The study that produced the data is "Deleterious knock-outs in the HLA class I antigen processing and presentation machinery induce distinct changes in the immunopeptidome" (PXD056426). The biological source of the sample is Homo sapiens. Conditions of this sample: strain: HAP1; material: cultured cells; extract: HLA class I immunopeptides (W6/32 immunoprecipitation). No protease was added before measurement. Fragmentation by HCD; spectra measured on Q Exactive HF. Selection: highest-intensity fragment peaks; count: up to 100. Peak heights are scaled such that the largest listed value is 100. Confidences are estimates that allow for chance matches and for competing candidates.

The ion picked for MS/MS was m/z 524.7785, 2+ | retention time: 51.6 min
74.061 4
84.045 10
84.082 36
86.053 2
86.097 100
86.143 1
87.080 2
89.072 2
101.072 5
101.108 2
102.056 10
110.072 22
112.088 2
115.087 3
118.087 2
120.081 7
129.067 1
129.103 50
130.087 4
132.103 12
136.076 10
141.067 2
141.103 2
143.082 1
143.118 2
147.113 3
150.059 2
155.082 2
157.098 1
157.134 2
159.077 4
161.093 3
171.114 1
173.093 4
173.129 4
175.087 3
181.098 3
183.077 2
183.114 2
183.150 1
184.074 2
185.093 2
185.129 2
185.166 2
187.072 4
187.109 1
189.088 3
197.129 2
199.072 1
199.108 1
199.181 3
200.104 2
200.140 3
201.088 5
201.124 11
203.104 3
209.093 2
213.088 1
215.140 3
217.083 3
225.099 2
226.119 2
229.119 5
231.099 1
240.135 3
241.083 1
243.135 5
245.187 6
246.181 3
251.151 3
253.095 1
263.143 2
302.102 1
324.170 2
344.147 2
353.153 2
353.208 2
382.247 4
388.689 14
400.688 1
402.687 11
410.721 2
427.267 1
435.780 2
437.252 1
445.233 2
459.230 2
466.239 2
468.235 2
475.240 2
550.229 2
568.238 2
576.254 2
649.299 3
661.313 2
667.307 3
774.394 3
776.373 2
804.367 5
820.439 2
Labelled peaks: 84.045 imm(E-H2O); 86.097 imm(L/I); 102.056 imm(E); 110.072 imm(H); 132.103 y_1; 201.124 a_2; 229.119 b_2; 245.187 y_2; 324.170 internal HSV; 344.147 b_3; 353.208 y_6++; 382.247 y_3; 402.687 b_7++; 410.721 y_7++; 437.252 internal SVHL; 459.230 b_8++; 466.239 y_8-H2O++; 475.240 y_8++; 550.229 b_5-H2O; 568.238 b_5; 649.299 b_6-H2O; 667.307 b_6; 776.373 a_7; 804.367 b_7; 820.439 y_7
Sequence: VEDHSVHLL, 0.99
Formula: C46H73N13O15; Mass error: +7.2 ppm; Cleavages seen: 7 of 8; Protein: Thymidylate kinase (DTYMK, P23919); Residues: 63-71; Protein's organism: Homo sapiens; Measured neutral mass: 1047.542 Da